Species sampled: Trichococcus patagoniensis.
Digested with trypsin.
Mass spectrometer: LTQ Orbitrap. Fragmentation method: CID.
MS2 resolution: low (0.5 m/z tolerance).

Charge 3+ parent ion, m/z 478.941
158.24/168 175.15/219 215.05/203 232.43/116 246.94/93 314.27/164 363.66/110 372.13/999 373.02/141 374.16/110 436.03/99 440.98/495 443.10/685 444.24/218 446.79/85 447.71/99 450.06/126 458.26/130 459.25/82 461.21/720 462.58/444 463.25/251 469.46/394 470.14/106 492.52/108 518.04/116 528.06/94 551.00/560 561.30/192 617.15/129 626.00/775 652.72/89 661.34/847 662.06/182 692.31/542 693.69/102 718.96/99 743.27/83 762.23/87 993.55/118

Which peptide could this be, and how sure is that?
IAEKLHPQEITR
ID confidence: very high, 99%

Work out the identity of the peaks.
175.15 is y1, 314.27 is b3, 372.13 is y6 2+, 440.98 is y7 2+, 561.30 is y9 2+, 626.00 is y10 2+, 661.34 is y11 2+, 692.31 is b6, 743.27 is y6, 993.55 is y8